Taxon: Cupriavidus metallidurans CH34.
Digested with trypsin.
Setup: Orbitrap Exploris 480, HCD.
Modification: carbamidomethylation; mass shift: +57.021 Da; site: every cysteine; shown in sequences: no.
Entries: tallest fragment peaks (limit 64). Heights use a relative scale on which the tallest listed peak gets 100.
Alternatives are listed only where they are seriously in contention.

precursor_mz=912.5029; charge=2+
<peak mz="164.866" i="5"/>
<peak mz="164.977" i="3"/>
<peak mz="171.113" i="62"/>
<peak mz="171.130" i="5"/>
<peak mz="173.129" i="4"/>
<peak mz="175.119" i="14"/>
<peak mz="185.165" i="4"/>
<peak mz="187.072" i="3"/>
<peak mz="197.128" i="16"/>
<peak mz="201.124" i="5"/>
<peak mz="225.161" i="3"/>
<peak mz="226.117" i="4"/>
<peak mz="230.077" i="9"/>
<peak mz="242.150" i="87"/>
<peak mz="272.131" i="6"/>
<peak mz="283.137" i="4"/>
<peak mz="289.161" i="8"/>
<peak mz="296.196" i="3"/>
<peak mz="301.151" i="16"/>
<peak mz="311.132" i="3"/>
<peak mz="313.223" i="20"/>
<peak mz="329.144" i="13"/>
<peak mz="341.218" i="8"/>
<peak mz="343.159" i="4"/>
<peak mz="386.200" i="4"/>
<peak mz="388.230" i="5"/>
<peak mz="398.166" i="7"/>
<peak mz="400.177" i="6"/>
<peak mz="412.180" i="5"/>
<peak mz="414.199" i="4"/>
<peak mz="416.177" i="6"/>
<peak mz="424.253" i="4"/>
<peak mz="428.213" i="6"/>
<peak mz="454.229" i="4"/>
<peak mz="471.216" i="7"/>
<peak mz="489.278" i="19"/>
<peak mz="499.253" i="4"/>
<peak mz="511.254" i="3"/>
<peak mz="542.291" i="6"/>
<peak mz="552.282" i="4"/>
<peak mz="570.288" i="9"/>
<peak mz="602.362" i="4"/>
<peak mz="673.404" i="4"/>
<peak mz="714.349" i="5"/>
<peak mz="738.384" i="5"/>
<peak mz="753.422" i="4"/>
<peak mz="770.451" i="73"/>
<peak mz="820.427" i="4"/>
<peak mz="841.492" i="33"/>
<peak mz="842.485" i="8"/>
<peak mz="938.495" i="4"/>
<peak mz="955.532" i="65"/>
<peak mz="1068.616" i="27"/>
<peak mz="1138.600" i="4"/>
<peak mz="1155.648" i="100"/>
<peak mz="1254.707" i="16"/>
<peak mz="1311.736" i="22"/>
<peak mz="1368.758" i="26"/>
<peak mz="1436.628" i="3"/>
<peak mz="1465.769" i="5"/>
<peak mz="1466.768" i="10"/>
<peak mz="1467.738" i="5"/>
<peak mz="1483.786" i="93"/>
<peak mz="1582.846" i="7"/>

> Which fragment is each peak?
b2 171.113; int(SI-28) 173.129; y1 175.119; int(SI) 201.124; int(N[Deamidated]GG) 230.077; b3 242.150; y2 289.161; int(GGVS) 301.151; a4 313.223; int(VN[Deamidated]GG) 329.144; b4 341.218; int(AVN[Deamidated]G) 343.159; y3 388.230; y4 489.278; a7 542.291; b7-18 552.282; b7 570.288; y5 602.362; y6 673.404; b9-18 738.384; y7-17 753.422; y7 770.451; y8 841.492; y9 955.532; y10 1068.616; y11 1155.648; y12 1254.707; y13 1311.736; y14 1368.758; y15-18 1465.769; y15-17 1466.768; y15 1483.786; y16 1582.846

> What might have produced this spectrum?
VAAVN[Deamidated]GGVSINAPALTVNR (confidence 0.99)

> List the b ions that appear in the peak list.
b2, b3, b4 and b7.

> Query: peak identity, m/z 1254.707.
m/z 1254.707 represents y12, namely the last 12 residues (VSINAPALTVNR), charge 1+.